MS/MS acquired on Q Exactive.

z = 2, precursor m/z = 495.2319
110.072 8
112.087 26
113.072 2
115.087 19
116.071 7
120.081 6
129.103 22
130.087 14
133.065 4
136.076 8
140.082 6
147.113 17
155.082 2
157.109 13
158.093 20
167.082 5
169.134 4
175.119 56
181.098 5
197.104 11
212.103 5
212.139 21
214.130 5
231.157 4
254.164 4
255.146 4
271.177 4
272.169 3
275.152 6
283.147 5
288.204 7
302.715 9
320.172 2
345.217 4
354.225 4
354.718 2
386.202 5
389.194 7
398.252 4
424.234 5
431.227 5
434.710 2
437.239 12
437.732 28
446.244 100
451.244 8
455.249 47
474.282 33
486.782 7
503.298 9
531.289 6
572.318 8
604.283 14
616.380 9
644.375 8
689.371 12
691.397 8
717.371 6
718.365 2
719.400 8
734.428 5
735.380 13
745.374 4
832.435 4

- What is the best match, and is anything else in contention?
  RYS[Phospho]GTGLR
Reliability: secure

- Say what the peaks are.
  112.09 = R-NH3 immonium, 136.08 = Y immonium, 157.11 = y1-H2O, 158.09 = y1-NH3, 175.12 = y1, 271.18 = y2-NH3, 288.20 = y2, 320.17 = b2, 389.19 = b3-H3PO4, 446.24 = p-H3PO4++, 503.30 = y5, 572.32 = y6-H3PO4, 604.28 = b6-H3PO4, 717.37 = b7-H3PO4, 718.37 = b7-H3PO4 M+1, 735.38 = y7-H3PO4

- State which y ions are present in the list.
  y1, y2 and y5.

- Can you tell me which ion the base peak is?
  m/z 446.244 = p-H3PO4++; the whole peptide after loss of phosphoric acid.

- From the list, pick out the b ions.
  b2.